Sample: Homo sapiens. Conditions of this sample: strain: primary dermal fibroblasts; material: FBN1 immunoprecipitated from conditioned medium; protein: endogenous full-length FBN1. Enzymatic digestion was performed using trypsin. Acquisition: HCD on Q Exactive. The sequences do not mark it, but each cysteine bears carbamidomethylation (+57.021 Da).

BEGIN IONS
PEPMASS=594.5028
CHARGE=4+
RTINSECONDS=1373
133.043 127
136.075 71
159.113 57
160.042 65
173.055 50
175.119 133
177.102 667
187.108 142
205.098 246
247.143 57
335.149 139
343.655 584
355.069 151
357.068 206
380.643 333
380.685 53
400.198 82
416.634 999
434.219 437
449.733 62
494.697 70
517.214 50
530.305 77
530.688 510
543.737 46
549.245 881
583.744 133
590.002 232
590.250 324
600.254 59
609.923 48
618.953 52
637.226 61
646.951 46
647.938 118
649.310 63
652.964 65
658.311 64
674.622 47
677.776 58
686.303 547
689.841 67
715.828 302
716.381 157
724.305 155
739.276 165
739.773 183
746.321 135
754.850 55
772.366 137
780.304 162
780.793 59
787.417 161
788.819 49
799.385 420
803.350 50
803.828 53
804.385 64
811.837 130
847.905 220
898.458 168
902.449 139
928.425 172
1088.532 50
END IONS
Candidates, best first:
1) GFMTNGADIDECKVIHDVCR and a calcium ion in place of two protons (+37.947 Da), position not fixed by the fragments - 90%
Neutral mass: 2373.982 Da
Fragment ions: 133.04: imm C(cam); 175.12: y(1); 177.10: a(2); 205.10: b(2); 335.15: y(2); 343.66: y(5)^2+; 400.20: y(6)^2+; 434.22: y(3); 449.73: y(7)^2+; 549.25: y(4); 590.00: prec-H2O^4+; 590.25: prec-NH3^4+; 646.95: y(16)^3+; 647.94: b(17)^3+; 649.31: y(10)-H2O^2+; 658.31: y(10)^2+; 686.30: y(5); 715.83: y(11)^2+; 724.31: y(18)^3+; 739.28: b(13)^2+; 739.77: b(13)^2+ 13C; 772.37: y(12)^2+; 780.30: b(14)-NH3^2+; 788.82: b(14)^2+; 799.39: y(6); 898.46: y(7)